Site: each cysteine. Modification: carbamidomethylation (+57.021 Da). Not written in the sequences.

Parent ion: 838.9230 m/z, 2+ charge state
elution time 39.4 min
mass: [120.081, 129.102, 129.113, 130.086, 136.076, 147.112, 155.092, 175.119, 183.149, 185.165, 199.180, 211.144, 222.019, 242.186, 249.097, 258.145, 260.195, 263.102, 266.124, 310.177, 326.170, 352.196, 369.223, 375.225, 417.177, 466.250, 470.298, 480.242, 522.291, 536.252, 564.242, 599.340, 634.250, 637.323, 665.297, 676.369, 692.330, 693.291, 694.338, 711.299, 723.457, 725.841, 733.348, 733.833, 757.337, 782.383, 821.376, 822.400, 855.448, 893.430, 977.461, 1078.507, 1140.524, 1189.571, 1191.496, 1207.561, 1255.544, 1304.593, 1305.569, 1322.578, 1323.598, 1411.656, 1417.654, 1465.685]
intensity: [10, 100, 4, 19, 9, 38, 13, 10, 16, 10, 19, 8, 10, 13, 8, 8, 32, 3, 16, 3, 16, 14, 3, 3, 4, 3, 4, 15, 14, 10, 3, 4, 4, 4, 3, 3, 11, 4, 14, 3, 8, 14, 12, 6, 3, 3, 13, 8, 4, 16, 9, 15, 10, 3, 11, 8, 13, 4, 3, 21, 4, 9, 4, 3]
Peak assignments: [(120.081, "F immonium"), (129.102, "y1-18"), (130.086, "y1-17"), (147.112, "y1"), (199.180, "a2"), (242.186, "y2-18"), (260.195, "y2"), (375.225, "y3"), (470.298, "b4"), (522.291, "y4"), (599.340, "b5"), (637.323, "y5"), (694.338, "y6"), (725.841, "y13^2"), (782.383, "y14^2"), (822.400, "y7"), (855.448, "b8"), (893.430, "y8"), (1078.507, "y10"), (1189.571, "y11-18"), (1207.561, "y11"), (1304.593, "y12-18"), (1305.569, "y12-17"), (1322.578, "y12"), (1417.654, "b13")]
Candidates:
* ILKDEGQAQGDFDIK, probability 0.99
Formula: C73H117N19O26
Monoisotopic mass: 1675.8417 Da
Error: -6.1 ppm
Bond coverage: 13 of 14
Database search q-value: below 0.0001
Protein match: Tudor domain-containing protein 7 (Tdrd7, Q8K1H1)
Protein positions: 401-415
Organism: Mus musculus
Order taken from the database: G6-Q7

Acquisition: Sampled organism(s): Mus musculus. Conditions of this sample: material: male germ cells; fraction: fraction 1. The peptides come from proteins digested with trypsin. Precursors were fragmented using HCD; instrument: Q Exactive HF.